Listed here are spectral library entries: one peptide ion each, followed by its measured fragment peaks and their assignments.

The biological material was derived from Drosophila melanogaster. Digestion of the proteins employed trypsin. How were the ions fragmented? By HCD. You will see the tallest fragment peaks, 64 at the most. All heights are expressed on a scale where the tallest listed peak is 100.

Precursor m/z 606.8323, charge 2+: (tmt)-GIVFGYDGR
106.12 13
106.12 10
110.07 15
112.09 12 imm(R-NH3)
115.09 11
115.73 6
116.07 9
120.08 31 imm(F)
120.74 12
120.74 7
125.98 6
136.08 50 imm(Y)
136.30 7
138.60 11
158.09 27 y1-NH3
160.74 6
165.48 6
172.11 12
175.12 33 y1
188.16 7
188.65 7
193.10 8
198.09 11
215.11 23 y2-NH3
230.17 49 whole tag
230.18 9
232.14 100 y2
259.20 10 a1
287.19 37 b1
288.38 7
301.98 26
304.17 8 internal-VFG
330.14 9 y3-NH3
372.28 27 a2
400.28 34 b2
471.35 12 a3
499.34 33 b3
578.01 8
615.28 8
618.42 7
619.29 7
703.43 17 b5
757.80 7
758.53 7
1111.93 7
Conf.: 0.99

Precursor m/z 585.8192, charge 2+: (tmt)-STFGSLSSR
102.06 9
106.13 12
107.35 10
110.07 9
112.09 25 imm(R-NH3)
115.09 18
116.07 20
120.08 21 imm(F)
120.74 9
120.75 10
138.61 9
138.61 9
148.97 9
158.09 66 y1-NH3
160.76 11
173.13 14
175.12 67 y1
177.02 9
188.16 11
188.21 9
221.13 20 internal-TF-CO
227.11 9
230.17 100 whole tag
230.18 14
240.13 9
242.11 11
245.12 27 y2-NH3
249.12 22 internal-TF
262.15 10 y2
267.25 9
270.64 9
274.12 11
283.08 9
289.21 21 a1
301.97 34
301.98 17
315.81 9
317.20 32 b1
327.17 9
332.16 24 y3-NH3
390.26 13 a2
418.25 33 b2
514.84 9
537.32 11 a3
565.32 26 b3
616.84 10
622.34 46 b4
681.38 30 a5
691.36 23 b5-H2O
709.37 61 b5
736.95 9
753.39 14 y7
761.22 13
790.43 9
794.46 14 a6
805.45 9
822.46 13 b6
878.71 9
941.47 11
995.50 9
1012.51 13
1013.50 38
1115.09 9
1140.45 10
Conf.: 0.99